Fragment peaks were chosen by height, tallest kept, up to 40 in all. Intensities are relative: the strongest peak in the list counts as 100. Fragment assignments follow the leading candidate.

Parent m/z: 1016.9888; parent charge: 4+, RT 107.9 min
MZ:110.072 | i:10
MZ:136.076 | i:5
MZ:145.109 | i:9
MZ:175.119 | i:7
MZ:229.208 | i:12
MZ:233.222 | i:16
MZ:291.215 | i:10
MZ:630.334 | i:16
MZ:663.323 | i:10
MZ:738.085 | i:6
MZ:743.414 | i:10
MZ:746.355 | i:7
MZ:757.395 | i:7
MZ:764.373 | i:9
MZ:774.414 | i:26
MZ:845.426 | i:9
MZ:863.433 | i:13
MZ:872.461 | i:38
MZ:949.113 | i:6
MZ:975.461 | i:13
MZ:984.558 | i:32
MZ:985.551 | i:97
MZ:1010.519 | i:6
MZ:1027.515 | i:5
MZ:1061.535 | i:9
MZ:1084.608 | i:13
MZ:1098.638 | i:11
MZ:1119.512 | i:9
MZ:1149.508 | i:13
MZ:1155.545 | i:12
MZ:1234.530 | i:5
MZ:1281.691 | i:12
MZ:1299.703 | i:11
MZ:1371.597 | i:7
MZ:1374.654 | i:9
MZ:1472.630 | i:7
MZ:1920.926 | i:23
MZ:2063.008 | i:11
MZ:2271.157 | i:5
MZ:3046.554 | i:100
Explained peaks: 110.072 imm(H), 145.109 tag ion, 175.119 y1, 630.334 b4, 743.414 b5, 872.461 b6, 985.551 b7, 1084.608 b8, 1149.508 y10-H2O, 1281.691 b10-H2O, 1299.703 b10
What it could be:
  (itraq4)-QQTQLELVNTLEQVGVTC(cam)IM(ox)VTHDQEEAMTMATR (very weak)
  (itraq4)-QQTQLELVNTLEQVGVTC(cam)IMVTHDQEEAM(ox)TMATR (very weak)
  (itraq4)-QQTQLELVNTLEQVGVTC(cam)IMVTHDQEEAMTM(ox)ATR (very weak)
Observed mass: 4063.926 Da

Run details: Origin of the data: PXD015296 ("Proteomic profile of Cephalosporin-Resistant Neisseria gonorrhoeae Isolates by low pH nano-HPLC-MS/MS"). Species sampled: Neisseria gonorrhoeae. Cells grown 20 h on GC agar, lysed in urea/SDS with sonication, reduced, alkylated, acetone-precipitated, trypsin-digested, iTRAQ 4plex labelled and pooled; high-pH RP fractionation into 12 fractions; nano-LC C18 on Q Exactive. Conditions of this sample: material: cells; medium: GC agar; time: 20 h growth; extract: whole-cell lysate, tryptic peptides; itraq channels: reference strain ATCC 49226 (114) and three cephalosporin-resistant clinical isolates (115, 116, 117). Proteins were subjected to digestion with trypsin. MS/MS acquired on Q Exactive.